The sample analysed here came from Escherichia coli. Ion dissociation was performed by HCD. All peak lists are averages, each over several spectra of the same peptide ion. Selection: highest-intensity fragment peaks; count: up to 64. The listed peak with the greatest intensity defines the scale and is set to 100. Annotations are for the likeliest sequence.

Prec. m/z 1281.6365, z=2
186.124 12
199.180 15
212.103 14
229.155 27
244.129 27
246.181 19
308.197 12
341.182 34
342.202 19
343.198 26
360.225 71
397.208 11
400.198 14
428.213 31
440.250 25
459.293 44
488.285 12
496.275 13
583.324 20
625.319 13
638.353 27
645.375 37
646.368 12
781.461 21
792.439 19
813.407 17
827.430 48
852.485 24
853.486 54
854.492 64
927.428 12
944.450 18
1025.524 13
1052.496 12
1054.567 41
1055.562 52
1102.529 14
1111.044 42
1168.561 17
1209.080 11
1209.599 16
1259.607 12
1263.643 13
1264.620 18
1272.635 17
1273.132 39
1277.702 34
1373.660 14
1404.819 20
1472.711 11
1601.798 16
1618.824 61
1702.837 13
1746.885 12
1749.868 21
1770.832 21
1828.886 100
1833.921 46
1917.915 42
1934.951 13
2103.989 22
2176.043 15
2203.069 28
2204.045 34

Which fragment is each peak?
246.181 = y2; 360.225 = y3; 459.293 = y4; 645.375 = y5; 792.439 = y6; 1277.702 = y10; 1618.824 = y13; 1749.868 = y14; 1934.951 = y16; 1111.044 = y19++; 1168.561 = y20++; 342.202 = b3; 813.407 = b8; 944.450 = b9; 1770.832 = b16; 1917.915 = b17; 2103.989 = b18; 1052.496 = b18++; 2203.069 = b19; 229.155 = y2-NH3; 343.198 = y3-NH3; 1601.798 = y13-NH3; 2204.045 = y19-NH3; 1102.529 = y19-NH3++; 496.275 = b5-H2O; 927.428 = b9-NH3; 199.180 = a2; 1272.635 = prec-H2O++; 1273.132 = prec-NH3++; 400.198 = int(WVN); 646.368 = y5 iso1

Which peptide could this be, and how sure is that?
IIDATNGQMPEDRESLFWVNVK
How sure: 99%

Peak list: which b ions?
b3, b8, b9, b16, b17, b18 and b19.

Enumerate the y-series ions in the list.
y2, y3, y4, y5, y6, y10, y13, y14, y16, y19 and y20.